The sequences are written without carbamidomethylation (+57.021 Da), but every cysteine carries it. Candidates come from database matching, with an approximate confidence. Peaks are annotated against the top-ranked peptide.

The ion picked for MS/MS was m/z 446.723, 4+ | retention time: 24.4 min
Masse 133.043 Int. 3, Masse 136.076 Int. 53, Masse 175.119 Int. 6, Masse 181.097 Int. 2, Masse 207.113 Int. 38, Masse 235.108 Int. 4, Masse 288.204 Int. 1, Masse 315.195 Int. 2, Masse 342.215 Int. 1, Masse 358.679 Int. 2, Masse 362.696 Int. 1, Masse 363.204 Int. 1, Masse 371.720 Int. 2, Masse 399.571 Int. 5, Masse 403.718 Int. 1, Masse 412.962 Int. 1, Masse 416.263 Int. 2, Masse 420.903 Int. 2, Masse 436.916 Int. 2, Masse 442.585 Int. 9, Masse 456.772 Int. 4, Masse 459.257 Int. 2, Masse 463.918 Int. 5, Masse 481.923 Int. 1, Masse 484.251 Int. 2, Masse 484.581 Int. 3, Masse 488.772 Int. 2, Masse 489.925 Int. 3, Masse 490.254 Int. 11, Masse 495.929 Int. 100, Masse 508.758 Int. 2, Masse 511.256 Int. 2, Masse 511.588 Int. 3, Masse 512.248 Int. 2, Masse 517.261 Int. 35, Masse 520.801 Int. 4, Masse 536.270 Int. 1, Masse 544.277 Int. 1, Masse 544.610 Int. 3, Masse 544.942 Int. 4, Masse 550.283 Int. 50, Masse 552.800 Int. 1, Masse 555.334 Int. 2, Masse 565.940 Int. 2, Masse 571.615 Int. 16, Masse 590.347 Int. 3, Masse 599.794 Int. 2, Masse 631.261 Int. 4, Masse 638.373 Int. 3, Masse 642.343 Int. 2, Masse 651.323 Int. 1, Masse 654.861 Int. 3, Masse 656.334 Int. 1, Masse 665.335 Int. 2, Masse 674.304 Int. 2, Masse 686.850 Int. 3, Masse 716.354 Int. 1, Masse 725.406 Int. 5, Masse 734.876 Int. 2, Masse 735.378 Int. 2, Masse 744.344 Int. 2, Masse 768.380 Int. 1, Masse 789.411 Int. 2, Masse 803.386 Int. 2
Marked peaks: 175.12 is y1+ +R | 288.20 is y2+ +I | 416.26 is y3+ +Q | 403.72 is y6++ +SM(+15.99)R | 488.77 is y8++ +GL | 552.80 is y9++ +Q | 420.90 is y10+++ +R | 463.92 is y11+++ +E | 517.26 is y12+++ +C | 571.62 is y13+++ +Y | 235.11 is b2+ +AY | 555.33 is y4-NH3+ | 789.41 is y6-NH3+ | 371.72 is y6-CH4SO++ | 456.77 is y8-CH4SO++ | 520.80 is y9-CH4SO++ | 207.11 is a2+ | 133.04 is imm(C(cam)) | 136.08 is imm(Y)
Peptide call: AYCERQGLSM(+15.99)RQIR - 0.99
Elemental formula: C72H122N26O23S2 | Calculated monoisotopic mass: 1782.8618 Da | Explained intensity: 41% | Bonds covered: 10 of 13 | Order not shown by the fragments: G7-L8, S9-R11

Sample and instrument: Sample: Homo sapiens. Experimental condition: strain: U2OS; treatment: hydroxyurea; time: 24 h; extract: His10-SUMO-2 conjugate purification (denaturing). Cleaved with trypsin. Frag. method: HCD.